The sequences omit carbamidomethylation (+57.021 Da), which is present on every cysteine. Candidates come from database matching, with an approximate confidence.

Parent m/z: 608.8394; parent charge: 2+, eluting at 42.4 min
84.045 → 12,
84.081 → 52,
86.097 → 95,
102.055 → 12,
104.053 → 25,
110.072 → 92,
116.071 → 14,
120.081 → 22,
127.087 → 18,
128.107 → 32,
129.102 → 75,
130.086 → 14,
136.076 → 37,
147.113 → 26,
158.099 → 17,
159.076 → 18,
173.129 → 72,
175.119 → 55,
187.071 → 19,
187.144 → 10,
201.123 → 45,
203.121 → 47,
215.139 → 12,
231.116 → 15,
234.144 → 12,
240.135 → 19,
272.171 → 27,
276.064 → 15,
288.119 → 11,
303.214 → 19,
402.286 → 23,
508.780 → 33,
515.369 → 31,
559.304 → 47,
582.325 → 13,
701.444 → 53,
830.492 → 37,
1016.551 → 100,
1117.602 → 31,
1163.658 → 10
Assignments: 84.045 -> immonium E-H2O; 84.081 -> immonium K-NH3; 86.097 -> immonium L/I; 102.055 -> immonium E; 159.076 -> internal TG; 173.129 -> a(2); 175.119 -> y(1); 187.071 -> internal GE; 201.123 -> b(2); 240.135 -> b(3)-H2O; 288.119 -> internal TGE; 303.214 -> y(2); 402.286 -> y(3); 508.780 -> y(8)²⁺; 515.369 -> y(4); 559.304 -> y(9)²⁺; 701.444 -> y(5); 830.492 -> y(6); 1016.551 -> y(8); 1117.602 -> y(9)
ID: VTGEEWLVKR
P(correct): 0.99
Elemental formula: C55H89N15O16 | Explained intensity: 60% | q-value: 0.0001 | Protein match: Major vault protein (DPMN_006608, A0A9D4MVN2) | Species: Dreissena polymorpha

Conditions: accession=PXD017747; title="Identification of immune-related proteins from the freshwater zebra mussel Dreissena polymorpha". The material is from Dreissena polymorpha. For digestion, trypsin was used. The measurements were made on Q Exactive HF.